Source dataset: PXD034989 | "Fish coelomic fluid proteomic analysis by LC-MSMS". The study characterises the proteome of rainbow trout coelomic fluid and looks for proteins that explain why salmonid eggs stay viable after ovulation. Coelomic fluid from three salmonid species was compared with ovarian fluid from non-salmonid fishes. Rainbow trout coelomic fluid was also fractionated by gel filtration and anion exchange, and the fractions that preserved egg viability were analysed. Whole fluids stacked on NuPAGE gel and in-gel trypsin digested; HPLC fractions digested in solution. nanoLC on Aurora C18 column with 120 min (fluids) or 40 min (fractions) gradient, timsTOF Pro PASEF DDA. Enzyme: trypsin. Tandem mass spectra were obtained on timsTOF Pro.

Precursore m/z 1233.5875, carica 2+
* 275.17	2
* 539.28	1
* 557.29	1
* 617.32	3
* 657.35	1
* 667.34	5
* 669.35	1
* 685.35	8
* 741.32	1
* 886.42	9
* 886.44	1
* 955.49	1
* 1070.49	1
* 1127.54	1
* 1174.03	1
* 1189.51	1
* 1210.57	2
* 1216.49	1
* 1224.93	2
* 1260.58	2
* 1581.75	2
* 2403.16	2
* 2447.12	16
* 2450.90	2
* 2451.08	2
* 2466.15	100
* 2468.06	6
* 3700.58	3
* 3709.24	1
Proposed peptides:
1. VDIGATQPFNYM(ox)NLPGDAGVDQK | 90%
Mods: oxidation on M12 | Intensity explained: 73% | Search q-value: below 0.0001 | Precursor neutral mass: 2465.160 Da | Stretches of unproven order: V1-T6, P8-Y11, M12-L14, P15-D17, A18-D21, Q22-K23
Ions assigned:
| m/z | ion |
|---|---|
| 275.17 | y2 |
| 539.28 | b6-18 |
| 557.29 | b6 |
| 617.32 | y6 |
| 657.35 | a7 |
| 667.34 | b7-18 |
| 685.35 | b7 |
| 886.42 | y9 |
| 1260.58 | y12 |
| 2466.15 | parent |